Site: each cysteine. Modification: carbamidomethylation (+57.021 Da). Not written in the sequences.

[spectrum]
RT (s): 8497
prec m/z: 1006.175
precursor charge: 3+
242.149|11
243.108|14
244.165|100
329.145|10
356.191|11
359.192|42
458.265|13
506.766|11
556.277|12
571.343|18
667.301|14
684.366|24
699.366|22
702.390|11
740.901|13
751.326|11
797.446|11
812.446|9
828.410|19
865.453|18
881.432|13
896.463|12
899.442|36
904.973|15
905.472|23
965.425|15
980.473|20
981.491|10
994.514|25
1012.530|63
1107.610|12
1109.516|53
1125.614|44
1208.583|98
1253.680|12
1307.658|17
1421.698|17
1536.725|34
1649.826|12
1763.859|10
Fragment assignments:
| m/z | ion |
|---|---|
| 244.165 | y2 +PK |
| 359.192 | y3 +D |
| 458.265 | y4 +V |
| 571.343 | y5 +L |
| 702.390 | y6 +M |
| 865.453 | y7 +Y |
| 980.473 | y8 +D |
| 1109.516 | y9 +E |
| 1208.583 | y10 +V |
| 1307.658 | y11 +V |
| 1421.698 | y12 +N |
| 1536.725 | y13 +D |
| 1649.826 | y14 +L |
| 1763.859 | y15 +N |
| 329.145 | b3 +EAQ |
| 699.366 | b6 +KEL |
| 828.410 | b7 +E |
| 899.442 | b8 +A |
| 1012.530 | b9 +L |
| 506.766 | b9++ |
| 1125.614 | b10 +I |
| 1253.680 | b11 +Q |
| 684.366 | b12++ +N |
| 740.901 | b13++ +L |
| 904.973 | b16++ +DNV |
| 881.432 | b8-H2O |
| 994.514 | b9-H2O |
| 1107.610 | b10-H2O |
| 896.463 | b16-NH3++ |
| 242.149 | internal IQ |
| 243.108 | internal QN |
| 356.191 | internal IQN |
| 905.472 | b16++ iso1 |
Best hit: EAQKELEALIQNLDNVVEDYMLVDPK
Certainty: 99%
Modified residues: none
Explained intensity: 91%
Bond coverage: 20 of 25
Source protein: Vigilin (Hdlbp, G3H4V0)
Location: 785-810
Protein's organism: Cricetulus griseus

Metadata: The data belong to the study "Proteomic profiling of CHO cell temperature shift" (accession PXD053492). organism=Cricetulus griseus. Sample details: strain: CHO-K1 (monoclonal antibody producing); material: cells; medium: SFM-II; treatment: 37 °C (no shift). For digestion, trypsin was used. The peptide ions were fragmented by HCD; the mass spectrometer was Orbitrap Eclipse.